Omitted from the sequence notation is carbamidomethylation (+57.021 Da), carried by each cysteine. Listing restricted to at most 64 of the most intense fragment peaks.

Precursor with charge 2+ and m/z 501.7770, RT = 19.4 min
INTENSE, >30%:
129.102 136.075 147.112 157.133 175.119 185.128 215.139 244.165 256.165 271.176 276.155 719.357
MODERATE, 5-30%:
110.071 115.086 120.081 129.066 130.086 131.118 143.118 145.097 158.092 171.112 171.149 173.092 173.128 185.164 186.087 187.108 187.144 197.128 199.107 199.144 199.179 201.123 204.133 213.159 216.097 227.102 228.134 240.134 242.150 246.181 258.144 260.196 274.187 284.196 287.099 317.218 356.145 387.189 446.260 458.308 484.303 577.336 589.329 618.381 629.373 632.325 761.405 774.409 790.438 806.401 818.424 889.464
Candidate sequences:
- LAVSGEEGLK (0.99)
PTMs: none
Precursor mass error: +0.1 ppm
Bond coverage: 8 of 9
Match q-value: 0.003
Measured neutral mass: 1001.539 Da
Annotated peaks: 147.11 y1+, 260.20 y2+, 317.22 y3+, 446.26 y4+, 632.33 y6+, 719.36 y7+, 818.42 y8+, 889.46 y9+, 185.13 b2+, 284.20 b3+, 129.10 y1-H2O+, 130.09 y1-NH3+, 157.13 a2+, 240.13 int(AVS-H2O), 258.14 int(AVS)

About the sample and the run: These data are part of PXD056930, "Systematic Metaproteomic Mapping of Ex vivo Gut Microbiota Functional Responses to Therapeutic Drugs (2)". Sample conditions: organism: human gut metagenome; material: feces (ex vivo cultured gut microbiota). Peptides were generated by digestion with trypsin. Measured on Orbitrap Exploris 480 (HCD).